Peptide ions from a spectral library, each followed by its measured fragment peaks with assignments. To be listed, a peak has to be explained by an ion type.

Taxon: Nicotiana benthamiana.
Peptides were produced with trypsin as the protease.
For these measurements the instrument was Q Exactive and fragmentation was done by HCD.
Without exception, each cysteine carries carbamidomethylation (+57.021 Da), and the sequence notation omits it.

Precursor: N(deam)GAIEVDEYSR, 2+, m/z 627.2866
173.056/20 [b2]
175.118/19 [y1]
216.098/16 [a3]
244.092/57 [b3]
262.151/18 [y2]
425.214/10 [y3]
554.256/14 [y4]
669.284/29 [y5]
768.350/46 [y6]
897.392/100 [y7]
1010.476/19 [y8]
Est. probability: 98%

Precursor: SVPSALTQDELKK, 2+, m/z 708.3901
157.097/7 [int(PS-28)]
159.113/28 [a2]
185.092/9 [int(PS)]
187.107/8 [b2]
238.119/9 [int(PSA-18)]
256.128/12 [int(PSA)]
275.208/4 [y2]
369.215/5 [int(PSAL)]
523.300/4 [y9(2+)]
566.814/9 [y10(2+)]
606.338/8 [y11-18(2+)]
606.832/6 [y11-17(2+)]
615.339/100 [y11(2+)]
632.365/3 [y5]
760.424/4 [y6]
861.469/21 [y7]
974.549/11 [y8]
1045.585/12 [y9]
1132.616/15 [y10]
1229.672/22 [y11]
Est. probability: 99%